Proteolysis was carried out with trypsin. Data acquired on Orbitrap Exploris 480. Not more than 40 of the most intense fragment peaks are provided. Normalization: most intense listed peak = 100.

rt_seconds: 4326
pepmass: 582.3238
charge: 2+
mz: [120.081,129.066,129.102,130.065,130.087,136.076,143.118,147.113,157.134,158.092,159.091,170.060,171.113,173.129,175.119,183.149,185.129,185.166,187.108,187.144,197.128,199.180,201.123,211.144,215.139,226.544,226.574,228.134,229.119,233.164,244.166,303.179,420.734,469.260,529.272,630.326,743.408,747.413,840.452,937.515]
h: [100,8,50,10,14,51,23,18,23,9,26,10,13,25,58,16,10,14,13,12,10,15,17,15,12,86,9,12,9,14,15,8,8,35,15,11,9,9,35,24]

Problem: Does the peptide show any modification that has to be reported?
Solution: Yes, the peptide carries acetylation on the N-terminus.

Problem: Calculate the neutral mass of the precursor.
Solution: Multiplying (m/z − 1.00728) by 2 gives a neutral mass of 1162.633 Da.

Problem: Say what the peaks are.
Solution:
158.092 → y1-NH3
175.119 → y1
303.179 → y2
420.734 → y7++
469.260 → y8++
529.272 → y4
630.326 → y5
743.408 → y6
937.515 → y8

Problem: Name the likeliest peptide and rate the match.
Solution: [Acetyl]-ALPPLTPEQR
Posterior probability: 99%
Also possible: none close

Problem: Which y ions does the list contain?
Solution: y1, y2, y4, y5, y6, y7 and y8.

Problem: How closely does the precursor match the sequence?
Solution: Since the calculated m/z is 582.3246, the error works out to -1.4 ppm.